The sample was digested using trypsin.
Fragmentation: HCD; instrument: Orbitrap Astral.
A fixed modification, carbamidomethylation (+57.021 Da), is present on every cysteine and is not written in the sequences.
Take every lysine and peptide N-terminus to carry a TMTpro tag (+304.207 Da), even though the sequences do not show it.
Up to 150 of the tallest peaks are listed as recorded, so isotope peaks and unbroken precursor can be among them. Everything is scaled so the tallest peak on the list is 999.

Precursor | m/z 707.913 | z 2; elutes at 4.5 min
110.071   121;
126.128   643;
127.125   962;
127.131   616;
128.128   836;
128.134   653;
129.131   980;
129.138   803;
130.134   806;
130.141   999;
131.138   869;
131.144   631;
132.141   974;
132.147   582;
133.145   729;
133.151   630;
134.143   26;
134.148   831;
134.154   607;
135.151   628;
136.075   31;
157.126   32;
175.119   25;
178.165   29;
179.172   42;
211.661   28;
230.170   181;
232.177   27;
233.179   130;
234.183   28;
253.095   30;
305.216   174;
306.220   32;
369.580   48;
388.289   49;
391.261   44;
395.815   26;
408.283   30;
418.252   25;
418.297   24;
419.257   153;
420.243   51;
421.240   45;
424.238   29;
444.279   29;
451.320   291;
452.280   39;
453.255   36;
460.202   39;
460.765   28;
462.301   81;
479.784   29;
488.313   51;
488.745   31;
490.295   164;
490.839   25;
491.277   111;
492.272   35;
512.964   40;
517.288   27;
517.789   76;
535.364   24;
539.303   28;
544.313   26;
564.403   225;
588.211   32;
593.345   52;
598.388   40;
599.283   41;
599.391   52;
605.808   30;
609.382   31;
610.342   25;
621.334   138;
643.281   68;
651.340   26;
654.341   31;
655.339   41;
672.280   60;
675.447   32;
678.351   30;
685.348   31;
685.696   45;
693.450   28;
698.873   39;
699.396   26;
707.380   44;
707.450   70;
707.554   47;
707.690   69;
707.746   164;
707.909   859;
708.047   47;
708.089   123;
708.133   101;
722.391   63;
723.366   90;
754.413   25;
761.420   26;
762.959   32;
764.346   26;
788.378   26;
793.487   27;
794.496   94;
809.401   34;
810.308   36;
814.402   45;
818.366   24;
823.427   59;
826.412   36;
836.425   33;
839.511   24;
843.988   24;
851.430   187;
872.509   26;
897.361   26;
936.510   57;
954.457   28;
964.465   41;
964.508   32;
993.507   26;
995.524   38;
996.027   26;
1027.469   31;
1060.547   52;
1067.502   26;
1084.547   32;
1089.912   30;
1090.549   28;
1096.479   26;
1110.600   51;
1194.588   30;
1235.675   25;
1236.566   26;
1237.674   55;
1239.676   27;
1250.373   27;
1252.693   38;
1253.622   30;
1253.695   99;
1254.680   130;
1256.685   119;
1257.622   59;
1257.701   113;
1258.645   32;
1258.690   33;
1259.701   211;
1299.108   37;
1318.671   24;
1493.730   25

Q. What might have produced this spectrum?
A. NAMTELK
Probability: 98%
Other candidates: none

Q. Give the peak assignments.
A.
ion	m/z
reporter ion	126.13
reporter ion	127.13
reporter ion	127.13
reporter ion	128.13
reporter ion	128.13
reporter ion	129.13
reporter ion	129.14
reporter ion	130.13
reporter ion	130.14
reporter ion	131.14
reporter ion	131.14
reporter ion	132.14
reporter ion	132.15
reporter ion	133.15
reporter ion	133.15
reporter ion	134.14
reporter ion	134.15
reporter ion	134.15
reporter ion	135.15
intact tag	305.22
intact tag+i	306.22
a1	391.26
b1	419.26
y1	451.32
a2	462.30
b2	490.30
y2	564.40
a3	593.35
b3	621.33
y3	693.45
precursor-NH3(2+)	699.40
b4	722.39
y4	794.50
a5	823.43
b5	851.43
a6	936.51
b6	964.51

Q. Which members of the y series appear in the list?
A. y1, y2, y3 and y4.